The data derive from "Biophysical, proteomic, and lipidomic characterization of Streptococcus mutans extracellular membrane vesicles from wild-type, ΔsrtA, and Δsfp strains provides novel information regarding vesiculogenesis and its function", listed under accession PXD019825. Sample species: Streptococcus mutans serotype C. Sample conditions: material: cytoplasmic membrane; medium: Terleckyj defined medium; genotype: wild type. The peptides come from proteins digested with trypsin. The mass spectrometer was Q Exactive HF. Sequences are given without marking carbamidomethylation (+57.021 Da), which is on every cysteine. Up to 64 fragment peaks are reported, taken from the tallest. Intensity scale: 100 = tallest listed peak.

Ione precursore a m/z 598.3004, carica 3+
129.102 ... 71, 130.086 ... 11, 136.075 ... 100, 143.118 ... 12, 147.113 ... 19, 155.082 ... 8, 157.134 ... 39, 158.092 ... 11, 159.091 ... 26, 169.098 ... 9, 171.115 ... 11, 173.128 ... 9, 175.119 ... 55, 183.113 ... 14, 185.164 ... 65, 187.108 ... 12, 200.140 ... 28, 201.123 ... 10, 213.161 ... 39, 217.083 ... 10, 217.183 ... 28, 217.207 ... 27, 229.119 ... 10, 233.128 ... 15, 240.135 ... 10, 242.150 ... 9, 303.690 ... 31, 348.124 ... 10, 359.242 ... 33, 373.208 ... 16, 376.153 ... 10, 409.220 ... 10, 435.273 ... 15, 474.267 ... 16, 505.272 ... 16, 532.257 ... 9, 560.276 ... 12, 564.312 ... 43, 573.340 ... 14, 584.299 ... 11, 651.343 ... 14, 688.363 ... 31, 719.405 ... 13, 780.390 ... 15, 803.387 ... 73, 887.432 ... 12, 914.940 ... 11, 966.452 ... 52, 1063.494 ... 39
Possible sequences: {"VSEMIVAPYDDVDALR": 0.99}
Mods: none
Chemical formula: C78H125N19O27S
Theoretical neutral mass: 1791.8713 Da
Precursor error: +4.5 ppm
Explained intensity: 38%
Bond coverage: 10 of 15
Source protein: N5-carboxyaminoimidazole ribonucleotide synthase (purK, A0AAX1K281)
Residues: 44-59
Measured neutral mass: 1791.879 Da
Stretches of unproven order: V1-S2, E3-I5, V6-A7, A14-L15
Peak assignments: 136.075 immonium Y | 803.387 y7 | 175.119 y1 | 966.452 y8 | 359.242 y3 | 688.363 y6 | 474.267 y4 | 573.340 y5 | 187.108 b2 | 560.276 b5 | 158.092 y1-NH3 | 348.124 internal-SEM | 376.153 internal-PYD | 532.257 y9 2+ | 169.098 b2-H2O